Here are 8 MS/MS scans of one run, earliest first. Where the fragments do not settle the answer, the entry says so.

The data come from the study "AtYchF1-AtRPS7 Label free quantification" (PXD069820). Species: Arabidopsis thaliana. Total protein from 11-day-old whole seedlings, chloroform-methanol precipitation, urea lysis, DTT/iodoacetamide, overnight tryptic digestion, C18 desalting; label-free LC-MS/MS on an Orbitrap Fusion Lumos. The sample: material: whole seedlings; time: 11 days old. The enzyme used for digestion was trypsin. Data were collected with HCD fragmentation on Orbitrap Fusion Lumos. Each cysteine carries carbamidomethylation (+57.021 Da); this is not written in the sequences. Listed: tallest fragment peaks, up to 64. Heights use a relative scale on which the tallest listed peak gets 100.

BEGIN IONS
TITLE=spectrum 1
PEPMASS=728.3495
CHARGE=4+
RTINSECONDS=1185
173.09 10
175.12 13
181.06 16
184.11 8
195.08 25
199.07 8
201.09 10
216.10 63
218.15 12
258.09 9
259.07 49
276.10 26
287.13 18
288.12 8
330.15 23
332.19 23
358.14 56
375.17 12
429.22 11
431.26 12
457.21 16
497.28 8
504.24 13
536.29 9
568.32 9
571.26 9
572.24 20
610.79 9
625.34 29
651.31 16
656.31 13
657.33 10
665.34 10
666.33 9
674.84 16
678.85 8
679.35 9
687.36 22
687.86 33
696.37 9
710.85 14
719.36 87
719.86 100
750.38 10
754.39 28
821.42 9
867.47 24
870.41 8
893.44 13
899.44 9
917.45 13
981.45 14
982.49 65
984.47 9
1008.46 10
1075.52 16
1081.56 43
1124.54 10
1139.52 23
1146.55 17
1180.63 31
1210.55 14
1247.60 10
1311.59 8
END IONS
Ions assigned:
  175.12 y1
  821.42 y6
  981.45 y7
  1139.52 y9
  1210.55 y10
  1311.59 y11
  656.31 y11++
  216.10 b2
  287.13 b3
  651.31 b12++
  917.45 y7-CH4SO
  1075.52 y9-CH4SO
  1146.55 y10-CH4SO
  1247.60 y11-CH4SO
  199.07 b2-NH3
Proposed peptides: {"SQAETGEIKGHYLNATAGTCEEM[Oxidation]IKR": "tentative, 45%", "SQAETGEIKGHYLNATAGTCEEM[Oxidation]LKR": "tentative, 45%"}
I/L variants: identical fragment masses.
Likely co-fragmented peptide: QM[Oxidation]VVDIEGHVNKA, charge 2, m/z 728.37; its peaks: y2 218.15, b2 276.10, y3 332.19, b3 375.17, y4 431.26, y5 568.32, y6 625.34, y7 754.39, y8 867.47, y9 982.49, y10 1081.56, b10 1124.54, y11 1180.63

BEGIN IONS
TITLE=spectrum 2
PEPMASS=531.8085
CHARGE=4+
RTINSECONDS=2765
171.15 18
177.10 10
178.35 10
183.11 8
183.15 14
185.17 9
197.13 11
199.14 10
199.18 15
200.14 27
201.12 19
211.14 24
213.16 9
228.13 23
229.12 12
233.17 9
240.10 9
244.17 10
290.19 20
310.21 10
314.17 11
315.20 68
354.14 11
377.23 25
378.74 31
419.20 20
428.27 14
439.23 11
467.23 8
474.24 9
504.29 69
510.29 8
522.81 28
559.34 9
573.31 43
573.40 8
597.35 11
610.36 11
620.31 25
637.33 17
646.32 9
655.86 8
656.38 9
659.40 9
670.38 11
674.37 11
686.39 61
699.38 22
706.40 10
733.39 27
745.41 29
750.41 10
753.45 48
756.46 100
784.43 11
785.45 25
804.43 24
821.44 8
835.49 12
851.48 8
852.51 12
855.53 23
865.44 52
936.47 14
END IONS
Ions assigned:
  659.40 y6
  756.46 y7
  378.74 y7++
  855.53 y8
  428.27 y8++
  670.38 y12++
  474.24 b4
  573.31 b5
  686.39 b6
  785.45 b7
  597.35 y11-NH3++
  310.21 int. IVP
  314.17 int. VDV
  610.36 int. PGIKVD
Proposed peptides: {"KMVDVLVEQNIVPGIKVDK": "good, 90%"}
Formula: C95H166N24O28S | Bond coverage: 7 of 18

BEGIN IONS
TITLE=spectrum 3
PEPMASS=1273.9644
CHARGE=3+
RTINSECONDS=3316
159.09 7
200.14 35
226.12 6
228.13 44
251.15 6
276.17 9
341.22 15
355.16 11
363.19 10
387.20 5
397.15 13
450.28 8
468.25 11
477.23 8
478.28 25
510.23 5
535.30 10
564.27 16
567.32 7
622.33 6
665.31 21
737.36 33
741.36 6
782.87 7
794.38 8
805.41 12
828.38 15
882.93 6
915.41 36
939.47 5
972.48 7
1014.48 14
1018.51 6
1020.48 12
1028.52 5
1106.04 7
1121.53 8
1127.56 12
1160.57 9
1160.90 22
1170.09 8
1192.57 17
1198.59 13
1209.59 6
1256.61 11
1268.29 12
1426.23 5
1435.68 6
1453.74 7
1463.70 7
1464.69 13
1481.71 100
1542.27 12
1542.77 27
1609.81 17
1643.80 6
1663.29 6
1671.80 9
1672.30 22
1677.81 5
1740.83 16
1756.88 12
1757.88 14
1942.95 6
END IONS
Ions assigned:
  363.19 y3
  477.23 y4
  564.27 y5
  665.31 y6
  828.38 y7
  915.41 y8
  1014.48 y9
  1127.56 y10
  1256.61 y11
  1481.71 y13
  741.36 y13++
  1609.81 y14
  805.41 y14++
  1756.88 y15
  1942.95 y16
  1028.52 y17++
  1542.27 y27++
  1671.80 y30++
  1160.57 y31+++
  228.13 b2
  341.22 b3
  478.28 b4
  535.30 b5
  622.33 b6
  737.36 b7
  794.38 b8
  1020.48 b10
  1121.53 b11
  1192.57 b12
  1435.68 b14
  782.87 b15++
  1677.81 b16
  882.93 b17++
  939.47 b18++
  1106.04 b20++
  1170.09 b21++
  1463.70 y13-H2O
  1464.69 y13-NH3
  200.14 a2
  450.28 a4
  1268.29 precursor-NH3+++
  226.12 int. PQ
  251.15 int. IH
  276.17 int. FK
  355.16 int. PQE
  387.20 int. SLW
  397.15 int. HGSD
  468.25 int. PQEL
  567.32 int. PQELV
  159.09 W immonium
  1160.90 y31+++ isotope
  1542.77 y27++ isotope
  1672.30 y30++ isotope
  1757.88 y15 isotope
Proposed peptides: {"NIIHGSDGPETAKDEISLWFKPQELVSYTSNSEK": "firm, 99%"}
Formula: C169H259N43O58 | Bond coverage: 27 of 33

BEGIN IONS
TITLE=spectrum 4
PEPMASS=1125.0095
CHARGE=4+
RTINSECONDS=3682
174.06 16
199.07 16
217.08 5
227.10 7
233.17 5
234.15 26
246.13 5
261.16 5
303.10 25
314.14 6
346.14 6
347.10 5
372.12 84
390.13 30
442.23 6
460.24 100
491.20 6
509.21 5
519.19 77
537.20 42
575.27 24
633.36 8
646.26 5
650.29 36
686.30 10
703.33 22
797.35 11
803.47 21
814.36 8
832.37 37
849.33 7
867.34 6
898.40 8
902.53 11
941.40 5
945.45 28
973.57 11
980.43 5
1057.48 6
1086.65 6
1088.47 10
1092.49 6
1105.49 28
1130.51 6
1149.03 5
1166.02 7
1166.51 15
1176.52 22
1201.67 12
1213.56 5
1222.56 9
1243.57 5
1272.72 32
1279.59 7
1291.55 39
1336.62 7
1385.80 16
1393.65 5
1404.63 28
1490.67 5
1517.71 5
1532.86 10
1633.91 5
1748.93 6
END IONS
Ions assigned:
  234.15 y2
  460.24 y4
  575.27 y5
  703.33 y6
  832.37 y7
  945.45 y8
  1105.49 y9
  1176.52 y10
  1291.55 y11
  1404.63 y12
  1517.71 y13
  174.06 b1
  303.10 b2
  390.13 b3
  537.20 b4
  650.29 b5
  797.35 b6
  898.40 b7
  1490.67 b26++
  1222.56 b32+++
  442.23 y4-H2O
  686.30 y6-NH3
  814.36 y7-H2O
  1088.47 y9-NH3
  372.12 b3-H2O
  519.19 b4-H2O
  509.21 a4
  199.07 int. ES-H2O
  217.08 int. ES
  227.10 int. PE
  233.17 int. FL-CO
  261.16 int. FL
  314.14 int. PES
  347.10 int. DAC
Proposed peptides: {"[Acetyl]-MESFLFTSESVNEGHPDKLCDQISDAILDACLEQDPESK": "good, 90%"}
Formula: C190H294N48O72S3 | Bond coverage: 18 of 38 | From protein: S-adenosylmethionine synthase 4 (METK4, Q9LUT2)

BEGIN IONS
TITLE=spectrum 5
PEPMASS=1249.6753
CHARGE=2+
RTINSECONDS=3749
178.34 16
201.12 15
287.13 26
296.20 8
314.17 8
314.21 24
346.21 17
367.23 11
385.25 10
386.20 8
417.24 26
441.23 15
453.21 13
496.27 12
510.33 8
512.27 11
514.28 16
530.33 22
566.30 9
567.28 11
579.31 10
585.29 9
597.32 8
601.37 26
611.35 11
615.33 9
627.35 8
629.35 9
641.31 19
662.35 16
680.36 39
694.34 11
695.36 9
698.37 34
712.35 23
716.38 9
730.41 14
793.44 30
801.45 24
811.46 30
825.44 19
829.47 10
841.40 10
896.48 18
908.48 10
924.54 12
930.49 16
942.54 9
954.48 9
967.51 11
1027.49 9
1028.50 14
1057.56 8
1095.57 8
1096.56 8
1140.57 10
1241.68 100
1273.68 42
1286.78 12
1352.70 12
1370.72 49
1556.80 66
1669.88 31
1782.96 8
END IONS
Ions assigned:
  579.31 y5
  694.34 y6
  1273.68 y12
  453.21 b5-NH3
  566.30 b6-NH3
  1095.57 b11-NH3
Proposed peptides: {"QGVQGISDIITIPGLVNVDFADVK": "tentative, 60%"}

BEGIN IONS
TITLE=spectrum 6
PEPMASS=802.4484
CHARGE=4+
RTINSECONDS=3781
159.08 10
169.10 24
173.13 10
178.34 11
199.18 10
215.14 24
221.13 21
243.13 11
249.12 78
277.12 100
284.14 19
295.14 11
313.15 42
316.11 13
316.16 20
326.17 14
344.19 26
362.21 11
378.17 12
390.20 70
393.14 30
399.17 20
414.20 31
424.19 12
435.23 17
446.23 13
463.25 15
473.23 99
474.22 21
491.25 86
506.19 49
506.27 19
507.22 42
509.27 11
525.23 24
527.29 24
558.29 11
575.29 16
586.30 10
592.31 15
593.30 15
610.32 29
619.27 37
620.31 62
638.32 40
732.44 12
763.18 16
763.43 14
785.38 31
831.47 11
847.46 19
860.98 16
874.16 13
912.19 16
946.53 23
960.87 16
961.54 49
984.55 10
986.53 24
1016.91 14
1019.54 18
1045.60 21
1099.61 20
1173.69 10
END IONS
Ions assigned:
  435.23 y3
  506.27 y4
  732.44 y6
  847.46 y7
  946.53 y8
  1045.60 y9
  1173.69 y10
  860.98 y15++
  874.16 y23+++
  960.87 y25+++
  984.55 y26+++
  1016.91 y27+++
  159.08 b2
Proposed peptides: {"SAPAFIELDTKLSIFETGIKVVDLLAPYR": "good, 90%"}
Formula: C150H240N34O43 | Bond coverage: 12 of 28 | From protein: ATP synthase subunit beta, chloroplastic (atpB, P19366)

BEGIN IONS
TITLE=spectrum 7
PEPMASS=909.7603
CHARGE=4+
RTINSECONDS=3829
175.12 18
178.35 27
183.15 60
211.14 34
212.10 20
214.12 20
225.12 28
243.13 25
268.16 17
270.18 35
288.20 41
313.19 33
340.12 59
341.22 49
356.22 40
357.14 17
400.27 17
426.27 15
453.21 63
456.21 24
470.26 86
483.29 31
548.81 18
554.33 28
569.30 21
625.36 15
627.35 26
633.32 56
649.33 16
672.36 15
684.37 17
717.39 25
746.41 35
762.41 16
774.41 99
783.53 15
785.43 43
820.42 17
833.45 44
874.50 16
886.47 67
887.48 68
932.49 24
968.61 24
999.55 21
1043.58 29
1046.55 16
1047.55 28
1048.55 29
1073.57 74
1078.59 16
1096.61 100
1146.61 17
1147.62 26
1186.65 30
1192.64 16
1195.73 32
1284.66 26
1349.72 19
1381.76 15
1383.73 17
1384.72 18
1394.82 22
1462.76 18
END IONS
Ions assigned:
  175.12 y1
  627.35 y6
  785.43 y8
  886.47 y9
  999.55 y10
  1096.61 y11
  548.81 y11++
  340.12 b3
  453.21 b4
  649.33 b6
  762.41 b7
  833.45 b8
  1043.58 b10
  1078.59 y11-H2O
  268.16 int. PIG
  470.26 int. PITGT
Proposed peptides: {"DSHIPVLAPLPIGFAVFMVHLATIPITGTGINPAR": "good, 90%"}
Formula: C170H271N43O43S | Bond coverage: 12 of 34 | From protein: Aquaporin PIP2-7 (PIP2-7, P93004)

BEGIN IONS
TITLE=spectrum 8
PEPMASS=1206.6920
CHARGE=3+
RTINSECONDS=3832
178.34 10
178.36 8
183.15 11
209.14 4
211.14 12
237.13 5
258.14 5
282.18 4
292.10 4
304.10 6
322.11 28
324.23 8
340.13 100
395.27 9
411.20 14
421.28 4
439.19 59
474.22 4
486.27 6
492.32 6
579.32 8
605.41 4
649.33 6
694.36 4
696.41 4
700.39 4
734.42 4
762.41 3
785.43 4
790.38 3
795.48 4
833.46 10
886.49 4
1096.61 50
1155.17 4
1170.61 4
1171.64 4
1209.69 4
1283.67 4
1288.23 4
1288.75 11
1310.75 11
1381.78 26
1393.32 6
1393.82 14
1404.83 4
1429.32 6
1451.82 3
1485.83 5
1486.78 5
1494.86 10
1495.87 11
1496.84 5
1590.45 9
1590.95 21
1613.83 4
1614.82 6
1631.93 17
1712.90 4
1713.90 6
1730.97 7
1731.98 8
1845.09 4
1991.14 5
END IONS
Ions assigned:
  785.43 y8
  886.49 y9
  1096.61 y11
  1209.69 y12
  1381.78 y14
  1494.86 y15
  1631.93 y16
  1730.97 y17
  1991.14 y19
  1288.23 y25++
  1393.32 y27++
  1590.45 y31++
  340.13 b3
  439.19 b4
  649.33 b6
  762.41 b7
  833.46 b8
  1310.75 b13
  322.11 b3-H2O
  411.20 a4
  734.42 a7
  183.15 int. PI-CO
  209.14 int. HV-CO
  211.14 int. PI
  237.13 int. HV
  282.18 int. LAP
  324.23 int. PIL
  395.27 int. PILA
  421.28 int. PLPI
  486.27 int. PIGFA
  492.32 int. PILAP
  1393.82 y27++ isotope
  1495.87 y15 isotope
  1590.95 y31++ isotope
  1731.98 y17 isotope
Proposed peptides: {"DSHVPILAPLPIGFAVFLVHLATIPITGTGINPAR": "good, 90%"}
Formula: C171H273N43O43 | Bond coverage: 16 of 34